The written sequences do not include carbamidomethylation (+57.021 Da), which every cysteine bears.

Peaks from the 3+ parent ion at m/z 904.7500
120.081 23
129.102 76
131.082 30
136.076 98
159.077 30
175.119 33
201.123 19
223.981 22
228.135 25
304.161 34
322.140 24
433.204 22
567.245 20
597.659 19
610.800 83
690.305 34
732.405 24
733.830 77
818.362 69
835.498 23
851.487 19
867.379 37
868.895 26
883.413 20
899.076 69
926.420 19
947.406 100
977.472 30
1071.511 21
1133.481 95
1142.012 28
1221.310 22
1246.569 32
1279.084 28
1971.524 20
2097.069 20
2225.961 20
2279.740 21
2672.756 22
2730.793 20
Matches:
1. SAYEEQRIKDMDLWEQQEEER (prob. 99%)
Modifications: none
Chemical formula: C114H174N32O43S
Theoretical neutral mass: 2711.2133 Da
Intensity explained: 62%
Cleavages seen: 12 of 20
From protein: Eukaryotic translation initiation factor 3 subunit A (EIF3A, Q14152)
Residues: 712-732
Observed mass: 2711.228 Da
Order not shown by the fragments: S1-A2, E4-I8, K9-D10, M11-D12, Q17-E18
Peak annotations:
y1	175.119
y2	304.161
y3	433.204
y5	690.305
y6	818.362
y7	947.406
y8	1133.481
y8^2	567.245
y9	1246.569
b2	159.077
b3	322.140
b8	977.472
b10^2	610.800
b12^2	733.830
b14^2	883.413
a2	131.082
precursor-NH3^3	899.076
Imm-Y	136.076

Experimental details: The sample was prepared from Homo sapiens. The sample: strain: K562; material: cytoplasmic fraction; extract: total protein; method: nanoLC-MS/MS Q Exactive Plus, data-dependent. Digested with trypsin. Fragmentation | HCD.